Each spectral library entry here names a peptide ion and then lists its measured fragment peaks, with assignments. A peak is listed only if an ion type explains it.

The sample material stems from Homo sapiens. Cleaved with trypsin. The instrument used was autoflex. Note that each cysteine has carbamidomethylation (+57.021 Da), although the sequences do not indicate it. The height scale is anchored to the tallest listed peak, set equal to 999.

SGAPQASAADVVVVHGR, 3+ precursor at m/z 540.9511
232.136 103 "y2+"
297.155 156 "internal APQ"
369.196 555 "y3+"
455.219 144 "internal PQASA"
468.263 336 "y4+"
476.272 119 "y9++"
512.242 236 "b6+"
555.305 143 "y11++"
567.333 924 "y5+"
654.845 196 "y13++"
666.403 999 "y6+"
694.371 136 "y14-H2O++"
703.376 174 "y14++"
741.347 100 "b9+"
765.480 165 "y7+"
880.497 395 "y8+"
937.426 98 "b11-H2O+"
951.542 102 "y9+"
1022.569 172 "y10+"
1109.603 147 "y11+"
1180.651 125 "y12+"
Match confidence: 0.99